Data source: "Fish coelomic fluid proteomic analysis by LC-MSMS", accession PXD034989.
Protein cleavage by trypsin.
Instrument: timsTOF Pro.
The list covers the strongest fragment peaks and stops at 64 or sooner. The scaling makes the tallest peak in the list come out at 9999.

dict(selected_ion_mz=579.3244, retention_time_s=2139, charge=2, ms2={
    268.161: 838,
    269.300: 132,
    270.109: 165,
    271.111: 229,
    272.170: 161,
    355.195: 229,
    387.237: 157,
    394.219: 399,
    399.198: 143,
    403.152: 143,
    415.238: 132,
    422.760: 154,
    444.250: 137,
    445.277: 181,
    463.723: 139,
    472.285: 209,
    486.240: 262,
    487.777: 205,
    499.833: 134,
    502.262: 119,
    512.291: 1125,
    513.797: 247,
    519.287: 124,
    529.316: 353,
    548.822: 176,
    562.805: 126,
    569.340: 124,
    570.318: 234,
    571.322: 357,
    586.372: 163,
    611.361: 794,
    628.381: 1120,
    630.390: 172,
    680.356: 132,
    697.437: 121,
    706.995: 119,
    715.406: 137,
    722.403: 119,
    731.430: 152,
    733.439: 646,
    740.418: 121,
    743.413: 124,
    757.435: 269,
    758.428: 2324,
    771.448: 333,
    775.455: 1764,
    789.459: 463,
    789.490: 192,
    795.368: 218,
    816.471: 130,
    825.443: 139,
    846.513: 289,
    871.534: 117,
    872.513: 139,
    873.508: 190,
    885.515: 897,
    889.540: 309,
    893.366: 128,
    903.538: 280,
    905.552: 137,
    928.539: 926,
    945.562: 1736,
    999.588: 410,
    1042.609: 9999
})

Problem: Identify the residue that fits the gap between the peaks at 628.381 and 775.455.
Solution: The peaks are 147.074 apart, matching phenylalanine (F) with residue mass 147.068.

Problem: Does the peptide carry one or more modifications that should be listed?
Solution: Nope.

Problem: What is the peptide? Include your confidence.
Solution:
#1 DPGLFVTRPR (0.99)

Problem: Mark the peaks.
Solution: 272.170 (y2); 529.316 (y4); 628.381 (y5); 775.455 (y6); 945.562 (y8); 1042.609 (y9); 270.109 (b3); 512.291 (y4-NH3); 611.361 (y5-NH3); 757.435 (y6-H2O); 758.428 (y6-NH3); 928.539 (y8-NH3); 570.318 (parent-H2O++)